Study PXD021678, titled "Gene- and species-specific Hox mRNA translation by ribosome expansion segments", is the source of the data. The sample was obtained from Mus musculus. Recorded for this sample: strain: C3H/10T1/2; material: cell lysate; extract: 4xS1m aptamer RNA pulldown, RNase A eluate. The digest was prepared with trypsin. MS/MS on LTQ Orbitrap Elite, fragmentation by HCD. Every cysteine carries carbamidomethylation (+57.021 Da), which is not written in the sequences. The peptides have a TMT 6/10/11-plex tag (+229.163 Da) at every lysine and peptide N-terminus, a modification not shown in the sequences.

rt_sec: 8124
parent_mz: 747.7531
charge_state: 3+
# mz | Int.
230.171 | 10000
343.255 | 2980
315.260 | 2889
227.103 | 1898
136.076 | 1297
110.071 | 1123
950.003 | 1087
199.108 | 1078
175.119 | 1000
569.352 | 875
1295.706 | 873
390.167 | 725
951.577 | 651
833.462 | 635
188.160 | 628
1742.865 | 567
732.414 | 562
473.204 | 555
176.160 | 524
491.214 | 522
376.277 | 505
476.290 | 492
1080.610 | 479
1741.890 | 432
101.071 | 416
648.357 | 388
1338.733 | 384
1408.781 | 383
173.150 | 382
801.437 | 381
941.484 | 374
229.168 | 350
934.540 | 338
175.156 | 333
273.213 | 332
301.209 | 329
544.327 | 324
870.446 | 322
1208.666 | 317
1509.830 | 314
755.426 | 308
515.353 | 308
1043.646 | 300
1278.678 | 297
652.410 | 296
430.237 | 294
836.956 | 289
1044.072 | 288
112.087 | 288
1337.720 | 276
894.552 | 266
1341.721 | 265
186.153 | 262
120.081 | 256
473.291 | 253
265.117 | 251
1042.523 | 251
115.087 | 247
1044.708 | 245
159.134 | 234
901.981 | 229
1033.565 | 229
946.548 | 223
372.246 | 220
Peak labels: 175.119 (y1 +R) | 894.552 (y6) | 951.577 (y7 +G) | 476.290 (y7(2+)) | 1080.610 (y8 +E) | 1208.666 (y9 +Q) | 1295.706 (y10 +S) | 648.357 (y10(2+)) | 1408.781 (y11 +L) | 1509.830 (y12 +T) | 755.426 (y12(2+)) | 836.956 (y13(2+) +Y) | 950.003 (y15(2+) +PE) | 343.255 (b1 +L) | 569.352 (b3 +PE) | 732.414 (b4 +Y) | 833.462 (b5 +T) | 946.548 (b6 +L) | 515.353 (y2-NH3) | 652.410 (y3-NH3) | 934.540 (y7-NH3) | 1278.678 (y10-NH3) | 941.484 (y15-NH3(2+)) | 315.260 (a1) | 199.108 (int(PE-CO)) | 227.103 (int(PE)) | 265.117 (int(YT)) | 390.167 (int(PEY)) | 491.214 (int(PEYT)) | 101.071 (Q immonium) | 110.071 (H immonium) | 112.087 (R-NH3 immonium) | 136.076 (Y immonium) | 230.171 (cleaved tag)
First choice: LPEYTLSQEGGPAHKR [0.99]
Mods: only the fixed ones | Chemical formula: C94[13C]8H163N25[15N]2O29 | Monoisotopic mass: 2240.2319 Da | Matched intensity: 77% | Cleavages seen: 10 of 15 | Source protein: Interferon-inducible double-stranded RNA-dependent protein kinase activator A (Prkra, Q9WTX2) | Residues: 142-157 | Observed mass: 2240.237 Da | Residues the ladder does not order: P2-E3, G11-K15